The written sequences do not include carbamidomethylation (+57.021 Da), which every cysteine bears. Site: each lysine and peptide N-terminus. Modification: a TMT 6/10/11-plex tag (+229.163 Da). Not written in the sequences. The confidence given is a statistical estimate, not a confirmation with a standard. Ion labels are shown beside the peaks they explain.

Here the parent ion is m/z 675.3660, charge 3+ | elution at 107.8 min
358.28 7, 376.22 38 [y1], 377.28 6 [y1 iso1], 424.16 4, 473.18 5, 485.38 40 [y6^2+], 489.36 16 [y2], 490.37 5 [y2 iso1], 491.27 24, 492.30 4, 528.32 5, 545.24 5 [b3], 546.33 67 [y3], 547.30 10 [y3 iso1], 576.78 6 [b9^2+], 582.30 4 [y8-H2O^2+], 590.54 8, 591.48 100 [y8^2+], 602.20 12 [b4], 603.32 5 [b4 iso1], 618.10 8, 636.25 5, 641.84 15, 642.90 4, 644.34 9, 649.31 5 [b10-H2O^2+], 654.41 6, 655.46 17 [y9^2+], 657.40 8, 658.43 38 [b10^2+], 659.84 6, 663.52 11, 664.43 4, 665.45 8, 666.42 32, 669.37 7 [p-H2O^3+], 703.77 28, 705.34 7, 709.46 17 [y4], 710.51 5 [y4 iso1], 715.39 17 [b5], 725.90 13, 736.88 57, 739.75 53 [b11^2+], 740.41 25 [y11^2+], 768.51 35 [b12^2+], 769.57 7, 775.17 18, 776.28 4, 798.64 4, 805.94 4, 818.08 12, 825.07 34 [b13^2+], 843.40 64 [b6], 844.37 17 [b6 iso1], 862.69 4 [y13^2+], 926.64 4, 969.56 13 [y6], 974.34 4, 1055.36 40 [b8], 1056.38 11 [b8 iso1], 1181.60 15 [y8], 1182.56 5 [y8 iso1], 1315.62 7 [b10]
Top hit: ADEGIQPDPYYGLK
Conf.: 99%
PTMs: only the fixed ones
Elemental formula: C87[13C]8H144N18[15N]2O28
Calculated mass: 2023.0668 Da
Error: +4.6 ppm
Matched intensity: 69%
Cleavages seen: 11 of 13
Order not fixed by the main ion series: D2-E3, P7-D8

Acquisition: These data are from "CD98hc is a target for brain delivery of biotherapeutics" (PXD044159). The sample analysed here came from Homo sapiens. For digestion, trypsin was used. MS2 spectra: CID, acquired on Orbitrap Fusion. MS2 resolution: low (0.5 m/z tolerance).